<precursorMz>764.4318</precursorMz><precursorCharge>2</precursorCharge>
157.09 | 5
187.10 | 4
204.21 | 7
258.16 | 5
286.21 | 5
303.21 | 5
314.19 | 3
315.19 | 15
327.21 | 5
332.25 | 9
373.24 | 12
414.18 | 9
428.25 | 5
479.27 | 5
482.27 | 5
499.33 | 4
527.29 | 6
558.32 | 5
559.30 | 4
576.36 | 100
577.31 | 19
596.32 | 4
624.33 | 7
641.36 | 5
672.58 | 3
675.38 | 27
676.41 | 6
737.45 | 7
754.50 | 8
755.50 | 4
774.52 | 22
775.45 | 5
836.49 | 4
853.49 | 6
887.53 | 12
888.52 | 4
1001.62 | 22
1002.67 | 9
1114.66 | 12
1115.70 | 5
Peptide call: VGEQLNLVVPFQGK (99%)
Molecular formula: C70H114N18O20 | Theoretical neutral mass: 1526.8457 Da | Error: +2.2 ppm | Matched intensity: 89% | Bonds covered: 11 of 13 | Protein match: Myosin-binding protein C, fast-type (MYBPC2, Q14324) | Location: 854-867 | Species: Homo sapiens | Measured neutral mass: 1526.849 Da | Order taken from the database: V1-G2, G13-K14
Annotated peaks: 204.21 (y2); 332.25 (y3); 479.27 (y4); 576.36 (y5); 675.38 (y6); 774.52 (y7); 887.53 (y8); 1001.62 (y9); 1114.66 (y10); 157.09 (b2); 286.21 (b3); 414.18 (b4); 527.29 (b5); 641.36 (b6); 754.50 (b7); 853.49 (b8); 187.10 (y2-17); 314.19 (y3-18); 315.19 (y3-17); 558.32 (y5-18); 624.33 (b6-17); 737.45 (b7-17); 836.49 (b8-17); 258.16 (a3); 499.33 (a5); 577.31 (y5+i); 676.41 (y6+i); 775.45 (y7+i); 888.52 (y8+i); 1002.67 (y9+i); 1115.70 (y10+i)

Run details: The sample material stems from Homo sapiens. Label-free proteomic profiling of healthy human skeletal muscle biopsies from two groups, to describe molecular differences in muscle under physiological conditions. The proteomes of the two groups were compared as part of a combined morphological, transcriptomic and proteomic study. Experimental condition: material: skeletal muscle biopsy; clinical group: healthy (no neuromuscular disorder); extract: whole tissue protein lysate, tryptic digest. Cleavage enzyme: trypsin. The mass spectrometer used was Orbitrap Fusion Lumos, with HCD as the fragmentation method. Fragment tolerance: 0.5 m/z.